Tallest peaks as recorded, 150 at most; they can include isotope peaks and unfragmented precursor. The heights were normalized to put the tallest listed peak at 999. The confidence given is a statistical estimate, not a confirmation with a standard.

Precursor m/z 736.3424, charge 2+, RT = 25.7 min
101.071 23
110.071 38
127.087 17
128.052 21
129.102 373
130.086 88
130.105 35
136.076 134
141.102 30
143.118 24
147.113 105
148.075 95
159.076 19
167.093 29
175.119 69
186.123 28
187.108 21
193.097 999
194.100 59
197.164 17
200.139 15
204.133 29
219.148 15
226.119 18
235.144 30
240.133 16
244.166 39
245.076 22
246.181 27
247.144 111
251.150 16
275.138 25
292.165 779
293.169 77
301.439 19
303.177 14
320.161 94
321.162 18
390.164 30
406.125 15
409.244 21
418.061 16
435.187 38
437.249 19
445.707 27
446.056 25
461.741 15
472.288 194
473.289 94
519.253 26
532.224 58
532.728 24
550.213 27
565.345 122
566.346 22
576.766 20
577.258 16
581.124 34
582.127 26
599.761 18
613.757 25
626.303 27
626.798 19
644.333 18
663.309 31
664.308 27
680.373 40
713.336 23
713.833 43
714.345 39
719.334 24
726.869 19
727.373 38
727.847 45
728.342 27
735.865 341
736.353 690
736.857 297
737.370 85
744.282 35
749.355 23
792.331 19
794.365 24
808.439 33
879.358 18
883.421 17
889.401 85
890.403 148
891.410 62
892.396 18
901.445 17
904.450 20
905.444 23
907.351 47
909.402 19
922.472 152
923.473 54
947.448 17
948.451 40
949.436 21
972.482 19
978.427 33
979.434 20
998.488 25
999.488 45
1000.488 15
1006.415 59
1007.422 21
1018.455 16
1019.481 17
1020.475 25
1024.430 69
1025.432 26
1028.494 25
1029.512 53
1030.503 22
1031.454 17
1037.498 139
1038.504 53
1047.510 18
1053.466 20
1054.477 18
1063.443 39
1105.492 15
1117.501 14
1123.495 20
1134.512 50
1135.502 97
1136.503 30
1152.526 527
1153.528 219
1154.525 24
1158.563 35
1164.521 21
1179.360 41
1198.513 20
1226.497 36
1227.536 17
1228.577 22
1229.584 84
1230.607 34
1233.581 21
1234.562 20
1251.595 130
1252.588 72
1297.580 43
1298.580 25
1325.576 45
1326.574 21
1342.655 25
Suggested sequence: (cam)-YVDDNQDRYVK (prob. 35%)
Observed mass: 1470.670 Da
Labelled peaks: 101.071: Q immonium, 129.102: y1-H2O, 130.086: y1-NH3, 130.105: y1-H2O 13C, 136.076: Y immonium, 147.113: y1, 193.097: a1, 194.100: a1 13C, 246.181: y2, 292.165: a2, 293.169: a2 13C, 320.161: b2, 321.162: b2 13C, 409.244: y3, 435.187: b3, 461.741: y7^2, 519.253: y8^2, 532.224: b8^2, 532.728: b8^2 13C, 550.213: b4, 565.345: y4, 566.346: y4 13C, 576.766: y9^2, 613.757: b9^2, 626.303: y10^2, 680.373: y5, 905.444: y7-NH3, 922.472: y7, 923.473: y7 13C, 1019.481: y8-H2O, 1020.475: y8-NH3, 1037.498: y8, 1038.504: y8 13C, 1063.443: b8, 1134.512: y9-H2O, 1135.502: y9-NH3, 1136.503: y9-NH3 13C, 1152.526: y9, 1153.528: y9 13C, 1154.525: y9 13C2, 1198.513: a9, 1226.497: b9, 1233.581: y10-H2O, 1234.562: y10-NH3, 1251.595: y10, 1252.588: y10 13C, 1297.580: a10, 1298.580: a10 13C, 1325.576: b10, 1326.574: b10 13C

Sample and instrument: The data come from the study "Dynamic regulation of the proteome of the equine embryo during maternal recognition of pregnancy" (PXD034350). The sample is from Equus caballus. The sample: material: embryo (conceptus). The digestion used trypsin. Note that the data were acquired on Q Exactive HF with HCD fragmentation.